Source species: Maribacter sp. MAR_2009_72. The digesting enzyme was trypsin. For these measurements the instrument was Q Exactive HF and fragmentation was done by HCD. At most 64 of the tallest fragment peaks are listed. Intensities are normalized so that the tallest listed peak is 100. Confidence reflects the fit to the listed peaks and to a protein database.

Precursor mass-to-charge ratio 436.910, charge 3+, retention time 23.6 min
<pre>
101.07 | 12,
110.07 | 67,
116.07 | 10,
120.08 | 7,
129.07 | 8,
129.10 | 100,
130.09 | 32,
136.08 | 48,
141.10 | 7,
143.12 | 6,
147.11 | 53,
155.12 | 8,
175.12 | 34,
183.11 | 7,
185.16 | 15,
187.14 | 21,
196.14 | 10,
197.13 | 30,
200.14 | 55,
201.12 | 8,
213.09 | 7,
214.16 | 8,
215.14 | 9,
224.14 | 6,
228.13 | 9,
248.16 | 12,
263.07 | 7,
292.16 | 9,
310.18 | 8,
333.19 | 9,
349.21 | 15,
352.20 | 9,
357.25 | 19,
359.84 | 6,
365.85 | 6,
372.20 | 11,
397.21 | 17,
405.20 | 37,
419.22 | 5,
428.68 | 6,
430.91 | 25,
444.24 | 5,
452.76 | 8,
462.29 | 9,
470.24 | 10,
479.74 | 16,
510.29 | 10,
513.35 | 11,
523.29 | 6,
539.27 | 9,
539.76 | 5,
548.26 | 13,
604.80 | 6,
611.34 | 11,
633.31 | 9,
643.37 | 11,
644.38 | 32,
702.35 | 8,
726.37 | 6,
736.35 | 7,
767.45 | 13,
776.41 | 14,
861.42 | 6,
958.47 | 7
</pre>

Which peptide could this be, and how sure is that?
QIYKADQITTK
Confidence: near certain, 99%
Other contenders: n/a

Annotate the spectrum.
147.11 = y1; 248.16 = y2; 349.21 = y3; 462.29 = y4; 776.41 = y7; 452.76 = y8++; 129.10 = y1-H2O; 130.09 = y1-NH3; 116.07 = y2-NH3++; 224.14 = b2-H2O; 101.07 = a1; 214.16 = a2; 430.91 = parent-H2O+++; 136.08 = imm Y

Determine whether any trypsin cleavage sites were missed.
Yes, 1: after K4.

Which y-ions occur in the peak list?
y1, y2, y3, y4, y7 and y8.